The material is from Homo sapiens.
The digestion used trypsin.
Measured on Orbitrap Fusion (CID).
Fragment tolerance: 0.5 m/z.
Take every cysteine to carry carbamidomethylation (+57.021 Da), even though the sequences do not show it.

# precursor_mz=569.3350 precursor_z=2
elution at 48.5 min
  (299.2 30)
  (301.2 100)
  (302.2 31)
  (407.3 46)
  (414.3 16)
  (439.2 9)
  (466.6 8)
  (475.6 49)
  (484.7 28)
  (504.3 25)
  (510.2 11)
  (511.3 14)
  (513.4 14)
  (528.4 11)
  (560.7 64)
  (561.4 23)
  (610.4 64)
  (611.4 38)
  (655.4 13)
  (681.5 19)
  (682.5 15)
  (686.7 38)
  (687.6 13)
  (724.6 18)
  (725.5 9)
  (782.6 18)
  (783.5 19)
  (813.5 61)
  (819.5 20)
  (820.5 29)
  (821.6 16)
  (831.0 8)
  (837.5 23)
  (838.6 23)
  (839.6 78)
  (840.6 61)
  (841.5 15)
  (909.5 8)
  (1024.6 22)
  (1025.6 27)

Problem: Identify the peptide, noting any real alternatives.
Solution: LGQGTAPVLPGK, 0.99

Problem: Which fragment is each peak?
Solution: 299.2: b3, 301.2: y3, 414.3: y4, 439.2: b5-H2O, 510.2: b6-H2O, 511.3: b6-NH3, 513.4: y5, 528.4: b6, 560.7: precursor-H2O++, 610.4: y6, 681.5: y7, 724.6: b8, 725.5: b8 13C, 782.6: y8, 819.5: b9-H2O, 820.5: b9-NH3, 821.6: b9-NH3 13C, 837.5: b9, 839.6: y9, 1024.6: y11